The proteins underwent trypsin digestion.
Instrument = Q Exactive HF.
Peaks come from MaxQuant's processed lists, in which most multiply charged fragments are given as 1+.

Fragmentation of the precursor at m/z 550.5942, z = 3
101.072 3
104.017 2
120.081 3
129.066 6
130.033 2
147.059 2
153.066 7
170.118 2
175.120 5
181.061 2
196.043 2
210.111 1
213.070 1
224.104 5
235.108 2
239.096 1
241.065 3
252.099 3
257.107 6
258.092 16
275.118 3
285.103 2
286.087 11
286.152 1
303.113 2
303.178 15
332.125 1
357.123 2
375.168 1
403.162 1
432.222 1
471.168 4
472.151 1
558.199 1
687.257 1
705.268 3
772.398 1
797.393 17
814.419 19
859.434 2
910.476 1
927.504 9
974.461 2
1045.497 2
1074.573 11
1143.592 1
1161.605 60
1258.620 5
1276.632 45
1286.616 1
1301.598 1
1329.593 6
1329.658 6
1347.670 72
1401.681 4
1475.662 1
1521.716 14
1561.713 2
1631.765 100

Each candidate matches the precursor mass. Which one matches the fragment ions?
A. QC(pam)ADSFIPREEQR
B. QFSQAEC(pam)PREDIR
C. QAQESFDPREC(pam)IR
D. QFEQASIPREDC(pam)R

Choice A, QC(pam)ADSFIPREEQR. How many b and y ions match? 12 for A, 3 for B, 3 for C and 5 for D.

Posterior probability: 90%
Identified fragments:
101.072 a1+
120.081 F immonium
175.120 y1+
235.108 int(SF)
275.118 a2+
285.103 b2-H2O+
286.087 b2-NH3+
286.152 y2-NH3+
303.113 b2+
303.178 y2+
357.123 b3-NH3+
432.222 y3+
471.168 b4-H2O+
472.151 b4-NH3+
558.199 b5-H2O+
705.268 b6-H2O+
797.393 y6-NH3+
814.419 y6+
910.476 y7-NH3+
927.504 y7+
1074.573 y8+
1143.592 y9-H2O+
1161.605 y9+
1258.620 y10-H2O+
1276.632 y10+
1329.593 b11-H2O+
1329.658 y11-H2O+
1347.670 y11+
1475.662 b12+
1521.716 y12+